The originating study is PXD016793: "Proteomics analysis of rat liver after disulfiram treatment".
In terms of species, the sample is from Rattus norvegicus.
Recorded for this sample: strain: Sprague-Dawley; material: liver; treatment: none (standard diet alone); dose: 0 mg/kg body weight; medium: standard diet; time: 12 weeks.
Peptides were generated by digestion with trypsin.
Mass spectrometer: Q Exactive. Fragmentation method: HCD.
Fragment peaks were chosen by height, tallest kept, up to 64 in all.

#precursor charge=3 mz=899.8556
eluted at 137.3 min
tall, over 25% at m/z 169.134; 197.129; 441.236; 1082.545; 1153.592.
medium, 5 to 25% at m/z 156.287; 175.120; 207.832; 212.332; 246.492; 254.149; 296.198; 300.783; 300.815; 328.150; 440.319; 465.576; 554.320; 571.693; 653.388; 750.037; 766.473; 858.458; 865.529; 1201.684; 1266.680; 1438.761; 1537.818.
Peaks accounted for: y1 +R 175.120 | y7 858.458 | y9 +SH 1082.545 | y10 +A 1153.592 | y11 +I 1266.680 | y13 +AT 1438.761 | y14 +V 1537.818 | y22++ 1201.684 | b2 +VP 197.129 | b3 +V 296.198 | a2 169.134 | PTE internal 328.150 | PTEL internal 441.236 | PTELL internal 554.320 | PTELLV internal 653.388
Candidates, best first:
- VPVPTELLVIVVATIASHFGQLHTR (confidence 0.90)
PTMs: none
Monoisotopic mass: 2696.5378 Da
Error: +2.7 ppm
Share of listed intensity explained: 72%
Bonds covered: 9 of 24
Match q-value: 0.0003
From protein: Sulfate anion transporter 1 (Slc26a1, P45380)
Position in protein: 294-318
Organism: Rattus norvegicus
Measured neutral mass: 2696.545 Da